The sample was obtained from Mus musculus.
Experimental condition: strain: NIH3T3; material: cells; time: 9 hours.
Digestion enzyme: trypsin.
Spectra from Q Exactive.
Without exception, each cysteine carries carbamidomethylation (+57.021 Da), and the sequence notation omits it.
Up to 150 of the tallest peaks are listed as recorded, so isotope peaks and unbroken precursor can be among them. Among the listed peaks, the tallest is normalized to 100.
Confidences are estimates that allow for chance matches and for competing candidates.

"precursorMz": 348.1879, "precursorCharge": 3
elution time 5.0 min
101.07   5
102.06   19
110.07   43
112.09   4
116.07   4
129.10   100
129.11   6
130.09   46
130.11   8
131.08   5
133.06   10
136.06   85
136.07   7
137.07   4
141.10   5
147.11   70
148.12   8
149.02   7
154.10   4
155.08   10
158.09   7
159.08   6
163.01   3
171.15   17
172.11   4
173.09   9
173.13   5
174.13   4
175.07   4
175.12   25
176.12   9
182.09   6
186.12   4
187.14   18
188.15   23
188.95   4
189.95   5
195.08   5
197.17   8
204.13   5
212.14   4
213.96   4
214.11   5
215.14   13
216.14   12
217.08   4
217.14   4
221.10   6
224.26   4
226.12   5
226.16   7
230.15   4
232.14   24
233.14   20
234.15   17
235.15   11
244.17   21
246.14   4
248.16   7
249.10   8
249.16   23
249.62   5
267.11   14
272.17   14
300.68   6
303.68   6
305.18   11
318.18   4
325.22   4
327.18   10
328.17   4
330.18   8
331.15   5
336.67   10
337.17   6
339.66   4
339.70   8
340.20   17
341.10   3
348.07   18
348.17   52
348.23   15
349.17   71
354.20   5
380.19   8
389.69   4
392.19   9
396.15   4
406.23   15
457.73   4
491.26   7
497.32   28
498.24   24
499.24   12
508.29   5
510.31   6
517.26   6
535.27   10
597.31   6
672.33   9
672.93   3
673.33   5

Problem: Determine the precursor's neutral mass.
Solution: 1041.542 Da, the result of (m/z minus 1.00728) times 3.

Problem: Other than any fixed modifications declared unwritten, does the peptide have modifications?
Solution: No, none.

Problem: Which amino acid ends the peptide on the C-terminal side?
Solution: The residue is lysine (K).

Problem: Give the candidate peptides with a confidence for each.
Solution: KIEHETGTK
Estimated confidence: 0.99

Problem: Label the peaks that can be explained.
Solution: 129.10: y1-18, 147.11: y1, 130.09: y1-17, 110.07: imm(H), 102.06: imm(E), 406.23: y4, 305.18: y3, 535.27: y5, 336.67: y6(2+), 392.19: y7-18(2+), 672.33: y6, 148.12: y1 iso1, 130.11: y1-18 iso1, 380.19: int(IEH), 491.26: b4-17, 248.16: y2, 517.26: y5-18, 337.17: y6(2+) iso1, 508.29: b4, 354.20: b3-17, 673.33: y6 iso1, 457.73: y8(2+), 230.15: y2-18, 389.69: b7-17(2+), 246.14: b4-17(2+), 396.15: int(EHE), 116.07: y2-17(2+)

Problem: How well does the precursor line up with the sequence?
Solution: That is an error of -3.4 ppm, since the calculated m/z is 348.1891.

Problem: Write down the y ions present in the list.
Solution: y1, y2, y3, y4, y5, y6 and y8.

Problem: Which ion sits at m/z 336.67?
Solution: m/z 336.67 represents y6(2+), namely the last 6 residues (HETGTK), charge 2+.

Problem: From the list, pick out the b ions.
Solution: b4.